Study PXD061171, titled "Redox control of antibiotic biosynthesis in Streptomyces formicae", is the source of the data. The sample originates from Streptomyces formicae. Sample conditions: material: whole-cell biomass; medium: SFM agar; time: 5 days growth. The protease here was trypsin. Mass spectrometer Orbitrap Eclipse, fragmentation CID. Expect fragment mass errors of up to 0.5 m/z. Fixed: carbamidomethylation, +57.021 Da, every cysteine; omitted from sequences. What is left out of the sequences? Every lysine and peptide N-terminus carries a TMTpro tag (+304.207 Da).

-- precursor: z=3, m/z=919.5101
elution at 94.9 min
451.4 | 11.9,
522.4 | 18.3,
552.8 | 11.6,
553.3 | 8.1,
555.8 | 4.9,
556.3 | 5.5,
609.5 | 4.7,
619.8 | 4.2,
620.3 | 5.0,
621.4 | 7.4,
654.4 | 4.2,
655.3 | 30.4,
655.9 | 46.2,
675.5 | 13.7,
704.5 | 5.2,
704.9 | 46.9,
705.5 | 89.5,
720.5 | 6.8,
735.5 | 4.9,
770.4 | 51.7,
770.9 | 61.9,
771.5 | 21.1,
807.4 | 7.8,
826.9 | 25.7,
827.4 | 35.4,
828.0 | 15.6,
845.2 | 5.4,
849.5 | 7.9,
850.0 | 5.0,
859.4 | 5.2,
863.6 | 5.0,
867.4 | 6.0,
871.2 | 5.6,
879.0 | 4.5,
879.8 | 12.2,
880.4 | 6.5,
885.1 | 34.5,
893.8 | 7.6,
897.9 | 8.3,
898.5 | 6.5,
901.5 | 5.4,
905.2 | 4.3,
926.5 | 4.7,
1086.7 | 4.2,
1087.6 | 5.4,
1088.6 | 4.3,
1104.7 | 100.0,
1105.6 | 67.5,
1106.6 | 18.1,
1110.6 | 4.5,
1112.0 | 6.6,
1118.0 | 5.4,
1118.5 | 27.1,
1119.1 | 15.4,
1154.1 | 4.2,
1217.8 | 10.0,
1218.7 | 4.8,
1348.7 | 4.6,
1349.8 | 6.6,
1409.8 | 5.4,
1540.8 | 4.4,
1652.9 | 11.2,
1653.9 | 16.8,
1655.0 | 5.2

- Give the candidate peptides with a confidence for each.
  LSEYEALQAVMLPSANNVAK, probability 99%

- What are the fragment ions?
  451.4 y(1), 522.4 y(2), 621.4 y(3), 735.5 y(4), 849.5 y(5), 1104.7 y(8), 552.8 y(8)^2, 1217.8 y(9), 609.5 y(9)^2, 1348.7 y(10), 926.5 b(5), 1110.6 b(7), 655.3 b(9)^2, 704.9 b(10)^2, 770.4 b(11)^2, 1652.9 b(12), 827.4 b(12)^2, 1118.5 b(18)^2, 1086.7 y(8)-H2O, 1087.6 y(8)-NH3, 898.5 a(5), 1088.6 y(8)-NH3 13C, 1105.6 y(8) 13C, 1218.7 y(9) 13C

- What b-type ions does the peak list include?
  b5, b7, b9, b10, b11, b12 and b18.

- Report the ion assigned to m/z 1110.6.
  The peak at m/z 1110.6 belongs to b(7), i.e. the first 7 residues (LSEYEAL), charge 1+.

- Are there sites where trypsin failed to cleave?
  No, none.